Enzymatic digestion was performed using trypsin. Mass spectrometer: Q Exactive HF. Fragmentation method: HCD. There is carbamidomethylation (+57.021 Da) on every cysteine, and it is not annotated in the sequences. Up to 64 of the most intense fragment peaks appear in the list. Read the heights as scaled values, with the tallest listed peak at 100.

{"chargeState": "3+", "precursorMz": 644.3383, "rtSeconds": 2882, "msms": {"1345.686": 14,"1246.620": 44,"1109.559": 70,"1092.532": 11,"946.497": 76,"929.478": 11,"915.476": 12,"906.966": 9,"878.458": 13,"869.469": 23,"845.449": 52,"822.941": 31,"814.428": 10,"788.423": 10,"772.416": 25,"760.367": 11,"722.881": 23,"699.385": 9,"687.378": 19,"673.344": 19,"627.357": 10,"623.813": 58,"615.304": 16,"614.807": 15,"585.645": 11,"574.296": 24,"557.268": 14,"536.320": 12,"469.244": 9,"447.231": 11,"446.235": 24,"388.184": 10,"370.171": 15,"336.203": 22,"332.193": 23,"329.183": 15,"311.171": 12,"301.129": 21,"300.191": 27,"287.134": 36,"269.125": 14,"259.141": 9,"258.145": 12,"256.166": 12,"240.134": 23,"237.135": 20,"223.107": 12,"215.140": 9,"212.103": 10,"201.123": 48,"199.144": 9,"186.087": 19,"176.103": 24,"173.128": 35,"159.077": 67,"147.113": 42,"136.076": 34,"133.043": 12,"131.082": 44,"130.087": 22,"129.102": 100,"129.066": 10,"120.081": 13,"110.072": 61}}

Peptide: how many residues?
The peptide has 18 residues.

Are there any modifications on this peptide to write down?
No modification to report.

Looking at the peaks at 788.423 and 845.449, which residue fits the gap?
With a residue mass of 57.021, glycine (G) matches the gap of 57.026.

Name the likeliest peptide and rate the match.
1. TGQTVVVHYTGTLQNGQK: 0.99

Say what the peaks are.
y1-H2O+ at 129.102, y9+ at 946.497, y10+ at 1109.559, b2+ at 159.077, immonium H at 110.072, y11++ at 623.813, y8+ at 845.449, internal-TV at 201.123, y11+ at 1246.620, a2+ at 131.082, y1+ at 147.113, b3+ at 287.134, internal-TV-CO at 173.128, immonium Y at 136.076, y15++ at 822.941, internal-TVV at 300.191, y14++ at 772.416, y5+ at 574.296, y4+ at 446.235, y13++ at 722.881, y3+ at 332.193, internal-VVH at 336.203, y1-NH3+ at 130.087, internal-HY at 301.129, internal-VH at 237.135, y12++ at 673.344, y6+ at 687.378, internal-GQ at 186.087, y11-NH3++ at 615.304, b4-H2O+ at 370.171, internal-QTV at 329.183, y11-H2O++ at 614.807, b3-H2O+ at 269.125, y12+ at 1345.686, y5-NH3+ at 557.268, y16-NH3++ at 878.458, y2-NH3+ at 258.145, y17++ at 915.476, internal-QTV-H2O at 311.171, y10-NH3+ at 1092.532, y9-NH3+ at 929.478, b4+ at 388.184, y15-NH3++ at 814.428, y7+ at 788.423, a3+ at 259.141, y17-NH3++ at 906.966, b5-H2O+ at 469.244, internal-VV at 199.144, internal-TL at 215.140

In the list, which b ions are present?
b2, b3 and b4.

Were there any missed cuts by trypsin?
No site was missed.